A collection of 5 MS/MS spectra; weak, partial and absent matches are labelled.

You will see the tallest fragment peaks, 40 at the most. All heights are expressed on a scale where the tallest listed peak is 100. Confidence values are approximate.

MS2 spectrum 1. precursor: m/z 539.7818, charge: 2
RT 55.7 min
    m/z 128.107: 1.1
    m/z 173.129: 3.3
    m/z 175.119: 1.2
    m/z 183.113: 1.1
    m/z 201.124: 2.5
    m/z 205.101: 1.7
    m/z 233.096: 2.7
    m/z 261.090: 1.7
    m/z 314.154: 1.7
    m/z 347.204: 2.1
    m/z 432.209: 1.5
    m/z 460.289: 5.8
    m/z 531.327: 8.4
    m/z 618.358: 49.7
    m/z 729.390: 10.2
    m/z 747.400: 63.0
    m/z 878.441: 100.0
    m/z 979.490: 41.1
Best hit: VTMESALTAR (99%)
Peak annotations:
m/z 175.119: y1
m/z 347.204: y3
m/z 460.289: y4
m/z 531.327: y5
m/z 618.358: y6
m/z 747.400: y7
m/z 878.441: y8
m/z 979.490: y9
m/z 201.124: b2
m/z 729.390: y7-H2O
m/z 183.113: b2-H2O
m/z 314.154: b3-H2O
m/z 173.129: a2
m/z 205.101: TM-CO internal
m/z 233.096: TM internal
m/z 261.090: ME internal

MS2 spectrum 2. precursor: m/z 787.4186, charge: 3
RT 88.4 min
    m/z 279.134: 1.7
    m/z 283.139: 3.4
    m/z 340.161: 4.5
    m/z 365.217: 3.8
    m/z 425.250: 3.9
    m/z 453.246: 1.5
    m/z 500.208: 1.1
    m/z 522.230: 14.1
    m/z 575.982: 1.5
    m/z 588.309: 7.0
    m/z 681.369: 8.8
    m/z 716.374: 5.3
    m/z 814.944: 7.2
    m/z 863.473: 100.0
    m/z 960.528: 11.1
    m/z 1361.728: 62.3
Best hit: (pyro)-QAPGQGLPPVAPILNAHQPSTQR (90%)
Peak annotations:
m/z 588.309: y5
m/z 716.374: y6
m/z 1361.728: y12
m/z 681.369: y12^2
m/z 814.944: y15^2
m/z 863.473: y16^2
m/z 522.230: b6
m/z 283.139: PGQ internal
m/z 340.161: PGQG internal
m/z 365.217: GLPP internal
m/z 453.246: PGQGL internal

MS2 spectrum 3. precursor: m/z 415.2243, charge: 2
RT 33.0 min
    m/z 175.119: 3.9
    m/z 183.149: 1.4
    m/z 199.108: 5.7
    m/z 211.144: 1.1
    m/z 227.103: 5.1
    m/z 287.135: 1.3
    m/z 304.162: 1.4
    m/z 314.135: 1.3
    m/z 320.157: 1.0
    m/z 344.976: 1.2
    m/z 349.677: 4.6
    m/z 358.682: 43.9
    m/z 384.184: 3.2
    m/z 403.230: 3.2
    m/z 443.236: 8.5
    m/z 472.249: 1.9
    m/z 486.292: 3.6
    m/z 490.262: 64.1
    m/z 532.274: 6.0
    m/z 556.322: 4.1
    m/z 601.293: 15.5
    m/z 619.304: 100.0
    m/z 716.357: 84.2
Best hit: LPESVER (99%)
Peak annotations:
m/z 175.119: y1
m/z 304.162: y2
m/z 403.230: y3
m/z 490.262: y4
m/z 619.304: y5
m/z 716.357: y6
m/z 358.682: y6^2
m/z 211.144: b2
m/z 287.135: y2-NH3
m/z 472.249: y4-H2O
m/z 601.293: y5-H2O
m/z 349.677: y6-H2O^2
m/z 183.149: a2
m/z 199.108: PE-CO internal
m/z 227.103: PE internal
m/z 314.135: PES internal

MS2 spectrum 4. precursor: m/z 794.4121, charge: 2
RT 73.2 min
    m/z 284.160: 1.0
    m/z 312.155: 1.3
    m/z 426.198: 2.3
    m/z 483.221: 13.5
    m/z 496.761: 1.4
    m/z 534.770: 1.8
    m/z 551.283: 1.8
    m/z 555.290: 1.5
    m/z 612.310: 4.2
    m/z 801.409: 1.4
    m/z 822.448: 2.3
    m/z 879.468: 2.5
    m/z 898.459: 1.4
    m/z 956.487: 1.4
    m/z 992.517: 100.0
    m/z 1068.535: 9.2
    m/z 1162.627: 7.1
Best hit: none found

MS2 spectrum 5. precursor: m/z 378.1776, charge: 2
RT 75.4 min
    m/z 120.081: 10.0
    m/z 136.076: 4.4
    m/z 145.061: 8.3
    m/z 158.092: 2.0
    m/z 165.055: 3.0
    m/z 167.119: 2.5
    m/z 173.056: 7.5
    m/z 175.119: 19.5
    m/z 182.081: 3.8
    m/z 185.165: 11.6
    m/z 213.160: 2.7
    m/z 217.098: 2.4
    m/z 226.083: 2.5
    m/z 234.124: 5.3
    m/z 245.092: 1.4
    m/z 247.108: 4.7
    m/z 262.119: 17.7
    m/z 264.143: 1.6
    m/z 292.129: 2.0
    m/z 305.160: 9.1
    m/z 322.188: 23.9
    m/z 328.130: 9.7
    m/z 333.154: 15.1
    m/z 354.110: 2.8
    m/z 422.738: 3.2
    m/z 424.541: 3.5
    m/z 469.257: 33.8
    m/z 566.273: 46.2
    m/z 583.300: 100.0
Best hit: no confident match

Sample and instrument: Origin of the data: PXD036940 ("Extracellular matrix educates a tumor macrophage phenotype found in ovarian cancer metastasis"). The biological material was derived from Homo sapiens. Digestion: trypsin. Acquisition instrument: Q Exactive.